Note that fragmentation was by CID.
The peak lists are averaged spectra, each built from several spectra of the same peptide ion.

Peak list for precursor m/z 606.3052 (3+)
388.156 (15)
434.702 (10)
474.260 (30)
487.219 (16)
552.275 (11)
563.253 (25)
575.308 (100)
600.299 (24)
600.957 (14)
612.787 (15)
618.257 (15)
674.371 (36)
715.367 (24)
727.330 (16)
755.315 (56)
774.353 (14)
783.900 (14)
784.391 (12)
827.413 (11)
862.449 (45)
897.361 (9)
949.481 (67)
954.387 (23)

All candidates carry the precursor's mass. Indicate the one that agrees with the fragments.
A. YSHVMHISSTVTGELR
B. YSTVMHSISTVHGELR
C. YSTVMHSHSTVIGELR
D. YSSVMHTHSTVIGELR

A = YSHVMHISSTVTGELR. Matching b and y ions: 13 for A, 3 for B, 3 for C and 3 for D.

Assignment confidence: 99%
Assignments: b3 at 388.156, b7²⁺ at 434.702, y4 at 474.260, b4 at 487.219, b10-H2O²⁺ at 563.253, y5 at 575.308, b11-H2O²⁺ at 612.787, b5 at 618.257, y6 at 674.371, y13²⁺ at 715.367, a6 at 727.330, b6 at 755.315, y14²⁺ at 783.900, y14²⁺ iso1 at 784.391, y15²⁺ at 827.413, y8 at 862.449, y9 at 949.481